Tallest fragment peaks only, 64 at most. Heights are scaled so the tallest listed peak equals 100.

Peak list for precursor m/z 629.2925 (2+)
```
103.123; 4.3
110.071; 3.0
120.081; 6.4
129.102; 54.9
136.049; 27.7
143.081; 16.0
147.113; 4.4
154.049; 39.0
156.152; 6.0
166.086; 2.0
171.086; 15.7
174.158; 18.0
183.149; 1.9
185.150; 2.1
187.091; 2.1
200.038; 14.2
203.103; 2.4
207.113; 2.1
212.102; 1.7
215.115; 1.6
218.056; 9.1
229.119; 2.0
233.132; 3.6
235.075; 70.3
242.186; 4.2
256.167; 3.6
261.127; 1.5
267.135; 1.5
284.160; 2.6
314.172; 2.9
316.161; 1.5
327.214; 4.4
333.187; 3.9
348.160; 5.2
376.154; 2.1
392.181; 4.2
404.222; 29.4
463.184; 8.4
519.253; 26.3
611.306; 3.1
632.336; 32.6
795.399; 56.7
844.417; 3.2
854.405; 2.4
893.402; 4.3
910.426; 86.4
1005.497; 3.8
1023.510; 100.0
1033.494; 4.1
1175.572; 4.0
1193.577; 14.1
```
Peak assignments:
333.187 → y3 +TGR
404.222 → y4 +A
519.253 → y5 +D
632.336 → y6 +L
795.399 → y7 +Y
910.426 → y8 +D
1023.510 → y9 +I
235.075 → b2 +SM[+15.9949]
348.160 → b3 +I
463.184 → b4 +D
215.115 → y2-NH3
316.161 → y3-NH3
893.402 → y8-NH3
1005.497 → y9-H2O
284.160 → b3-CH4SO
229.119 → ID internal
233.132 → M[+15.9949]I-CO internal
261.127 → M[+15.9949]I internal
376.154 → M[+15.9949]ID internal
392.181 → IDY internal
Possible identities:
1) SM[+15.9949]IDYLDATGR - 0.99
Calculated monoisotopic mass: 1256.5707 Da
Precursor mass error: -0.2 ppm
Bond coverage: 7 of 10
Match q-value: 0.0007
Order not fixed by the main ion series: S1-M2, T9-R11

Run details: Protein cleavage by trypsin.